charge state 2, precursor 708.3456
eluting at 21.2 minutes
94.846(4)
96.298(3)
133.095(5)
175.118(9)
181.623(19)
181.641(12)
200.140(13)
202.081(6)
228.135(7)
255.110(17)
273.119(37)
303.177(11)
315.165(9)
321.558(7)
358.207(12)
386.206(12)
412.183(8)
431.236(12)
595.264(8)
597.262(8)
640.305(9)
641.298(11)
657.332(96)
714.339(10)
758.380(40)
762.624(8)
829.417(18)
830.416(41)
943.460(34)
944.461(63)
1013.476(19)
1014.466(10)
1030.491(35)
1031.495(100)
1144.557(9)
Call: ASNLSNATPEQQR
Est. probability: 0.99
Lower-ranked matches: nothing close
Modifications: none; Elemental formula: C56H94N20O23; Calculated mass: 1414.6801 Da; Error: -2.4 ppm; Bond coverage: 9 of 12; Specificity: one end was not made by the enzyme; Order not fixed by the main ion series: A1-N3, P9-E10
Identified fragments: y1 = 175.118; int. NL-CO = 200.140; int. SN = 202.081; int. NL = 228.135; b3-H2O = 255.110; b3 = 273.119; y2 = 303.177; int. SNL = 315.165; a4 = 358.207; b4 = 386.206; y3 = 431.236; b7-H2O = 640.305; y5 = 657.332; y6 = 758.380; y7 = 829.417; y8 = 943.460; y9 = 1030.491

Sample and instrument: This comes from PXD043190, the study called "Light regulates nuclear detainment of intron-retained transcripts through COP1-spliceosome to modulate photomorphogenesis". The material is from Arabidopsis thaliana. The sample: genotype: DCS2 overexpression (YFP tag); treatment: immunoprecipitation bait DCS2 (YFP tag). Cleavage enzyme: trypsin. Instrument and fragmentation method: Orbitrap Fusion, HCD.